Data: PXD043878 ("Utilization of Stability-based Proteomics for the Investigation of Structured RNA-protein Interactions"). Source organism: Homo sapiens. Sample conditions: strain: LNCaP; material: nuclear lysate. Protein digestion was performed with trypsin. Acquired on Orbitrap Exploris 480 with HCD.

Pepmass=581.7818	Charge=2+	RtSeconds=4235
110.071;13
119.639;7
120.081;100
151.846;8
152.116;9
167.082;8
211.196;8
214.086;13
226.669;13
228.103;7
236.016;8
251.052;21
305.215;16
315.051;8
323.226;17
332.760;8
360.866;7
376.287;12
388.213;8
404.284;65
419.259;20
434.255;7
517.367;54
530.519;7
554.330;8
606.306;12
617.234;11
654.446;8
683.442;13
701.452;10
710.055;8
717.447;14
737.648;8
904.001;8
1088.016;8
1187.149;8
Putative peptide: (+304.21)-VIPSFM(+15.99)C(+45.99)
Confidence: almost certain, 98%
Other contenders: none close
Monoisotopic mass: 1161.5557 Da
Mass error: -5.7 ppm
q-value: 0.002
Neutral mass: 1161.549 Da
Ion assignments:
- 120.081: imm(F)
- 251.052: y2-CH4SO
- 305.215: cleaved tag
- 315.051: y2
- 376.287: a1
- 404.284: b1
- 517.367: b2
- 683.442: b4-H2O
- 701.452: b4